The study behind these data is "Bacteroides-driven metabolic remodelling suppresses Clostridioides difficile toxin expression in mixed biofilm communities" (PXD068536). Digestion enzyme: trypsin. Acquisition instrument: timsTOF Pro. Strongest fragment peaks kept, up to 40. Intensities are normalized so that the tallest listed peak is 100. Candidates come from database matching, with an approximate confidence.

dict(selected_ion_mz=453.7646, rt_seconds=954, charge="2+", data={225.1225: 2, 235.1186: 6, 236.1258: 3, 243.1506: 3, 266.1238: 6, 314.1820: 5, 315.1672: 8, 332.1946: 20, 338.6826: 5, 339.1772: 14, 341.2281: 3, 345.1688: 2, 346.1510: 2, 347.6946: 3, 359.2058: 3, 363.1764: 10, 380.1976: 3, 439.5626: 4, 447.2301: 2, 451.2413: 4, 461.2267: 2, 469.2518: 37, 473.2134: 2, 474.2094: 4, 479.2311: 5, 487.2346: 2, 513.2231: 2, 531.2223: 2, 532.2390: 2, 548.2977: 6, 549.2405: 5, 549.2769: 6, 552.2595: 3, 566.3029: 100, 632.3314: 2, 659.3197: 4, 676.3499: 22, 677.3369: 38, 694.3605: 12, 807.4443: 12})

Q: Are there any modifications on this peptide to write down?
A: None to report.

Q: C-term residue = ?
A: The residue is lysine (K).

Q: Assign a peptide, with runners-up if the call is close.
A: VLQPHQGK
Confidence: 99%
Other contenders: none found

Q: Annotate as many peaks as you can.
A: [(566.3029, "y5"), (677.3369, "y6-NH3"), (469.2518, "y4"), (332.1946, "y3"), (694.3605, "y6"), (807.4443, "y7"), (363.1764, "int(QPH)"), (315.1672, "y3-NH3"), (549.2769, "y5-NH3"), (266.1238, "int(HQ)"), (235.1186, "int(PH)"), (314.1820, "y3-H2O"), (451.2413, "y4-H2O")]

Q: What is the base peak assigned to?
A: The ion y5 accounts for m/z 566.3029: the last 5 residues (PHQGK), charge 1+.

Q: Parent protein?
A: Peptidylprolyl isomerase (FSA04_00380, A0A5C6KGW6), residues 33 to 40 (shared; other genes: 1).